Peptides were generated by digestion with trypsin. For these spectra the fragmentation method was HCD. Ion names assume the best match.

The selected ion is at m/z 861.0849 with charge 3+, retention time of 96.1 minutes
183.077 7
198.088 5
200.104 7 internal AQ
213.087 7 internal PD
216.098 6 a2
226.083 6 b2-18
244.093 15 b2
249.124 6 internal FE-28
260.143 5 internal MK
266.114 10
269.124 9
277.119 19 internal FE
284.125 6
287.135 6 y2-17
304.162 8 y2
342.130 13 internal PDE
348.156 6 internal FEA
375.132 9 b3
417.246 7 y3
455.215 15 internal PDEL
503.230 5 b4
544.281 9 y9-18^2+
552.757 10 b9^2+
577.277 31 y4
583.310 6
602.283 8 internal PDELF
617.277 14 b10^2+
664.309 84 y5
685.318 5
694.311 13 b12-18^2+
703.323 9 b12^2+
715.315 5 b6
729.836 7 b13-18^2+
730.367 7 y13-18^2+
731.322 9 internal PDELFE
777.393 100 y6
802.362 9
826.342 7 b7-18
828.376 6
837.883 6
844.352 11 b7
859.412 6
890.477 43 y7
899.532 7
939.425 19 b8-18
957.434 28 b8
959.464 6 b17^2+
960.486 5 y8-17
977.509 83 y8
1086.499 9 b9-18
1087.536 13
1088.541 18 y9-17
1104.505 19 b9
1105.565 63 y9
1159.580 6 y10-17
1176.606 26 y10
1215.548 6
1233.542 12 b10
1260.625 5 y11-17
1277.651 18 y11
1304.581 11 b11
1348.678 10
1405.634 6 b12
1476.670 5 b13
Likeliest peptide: ENMKPDELFEATAQSILSC[+57.0215]LER (confidence 0.99)
Formula: C109H177N29O39S2
Monoisotopic mass: 2580.2200 Da
Precursor error: +5.0 ppm
Bond coverage: 18 of 21
Observed mass: 2580.233 Da
Residues the ladder does not order: E1-N2, P5-D6, E21-R22